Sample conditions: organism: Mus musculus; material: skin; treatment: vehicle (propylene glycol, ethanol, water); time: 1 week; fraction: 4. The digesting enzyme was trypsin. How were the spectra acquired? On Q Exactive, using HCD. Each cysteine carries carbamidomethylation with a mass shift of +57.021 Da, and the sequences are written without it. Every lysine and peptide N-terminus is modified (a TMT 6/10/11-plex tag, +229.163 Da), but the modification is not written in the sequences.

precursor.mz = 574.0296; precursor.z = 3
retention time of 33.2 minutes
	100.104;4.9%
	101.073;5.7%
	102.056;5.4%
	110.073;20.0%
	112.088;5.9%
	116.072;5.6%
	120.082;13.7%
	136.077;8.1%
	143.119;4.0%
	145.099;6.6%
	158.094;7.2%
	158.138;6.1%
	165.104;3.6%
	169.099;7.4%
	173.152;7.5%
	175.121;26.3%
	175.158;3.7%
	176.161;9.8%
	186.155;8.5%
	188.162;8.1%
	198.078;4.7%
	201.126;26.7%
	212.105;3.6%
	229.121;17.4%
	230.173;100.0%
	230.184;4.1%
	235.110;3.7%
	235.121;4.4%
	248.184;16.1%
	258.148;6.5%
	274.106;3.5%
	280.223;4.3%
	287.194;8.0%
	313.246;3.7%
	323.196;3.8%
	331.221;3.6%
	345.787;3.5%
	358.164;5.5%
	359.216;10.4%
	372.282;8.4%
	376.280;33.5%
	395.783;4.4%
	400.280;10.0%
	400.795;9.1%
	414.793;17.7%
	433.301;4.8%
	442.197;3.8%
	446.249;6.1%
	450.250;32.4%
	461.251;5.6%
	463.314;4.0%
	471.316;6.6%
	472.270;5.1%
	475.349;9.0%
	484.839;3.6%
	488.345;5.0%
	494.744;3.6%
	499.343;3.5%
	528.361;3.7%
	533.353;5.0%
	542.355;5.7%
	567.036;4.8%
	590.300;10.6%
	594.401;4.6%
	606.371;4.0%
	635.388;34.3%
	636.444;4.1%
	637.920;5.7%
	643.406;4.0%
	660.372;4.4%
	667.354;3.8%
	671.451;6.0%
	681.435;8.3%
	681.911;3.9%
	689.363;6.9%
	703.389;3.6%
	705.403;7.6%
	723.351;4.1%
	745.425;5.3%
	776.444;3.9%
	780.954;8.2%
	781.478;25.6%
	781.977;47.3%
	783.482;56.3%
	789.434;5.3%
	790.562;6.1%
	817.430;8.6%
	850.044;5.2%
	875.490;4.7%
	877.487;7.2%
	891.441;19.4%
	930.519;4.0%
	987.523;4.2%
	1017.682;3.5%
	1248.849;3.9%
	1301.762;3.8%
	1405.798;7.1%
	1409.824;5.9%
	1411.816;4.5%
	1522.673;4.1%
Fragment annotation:
376.280 → y1
790.562 → y3
395.783 → y3²⁺
1017.682 → y5
594.401 → y7²⁺
637.920 → y8²⁺
681.435 → y9²⁺
359.216 → b1
446.249 → b2
590.300 → b4
703.389 → b5
817.430 → b6
930.519 → b7
331.221 → a1
789.434 → a6
102.056 → Imm-E
230.173 → tag ion
Possible peptides: {"ESSGLNLGKK": "fairly high, 90%"}
Modified residues: only the fixed ones
Formula: C67[13C]12H137N16[15N]3O22
Calculated monoisotopic mass: 1719.0499 Da
Intensity explained: 23%
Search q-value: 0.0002
Residues whose order the peaks leave open: G8-K9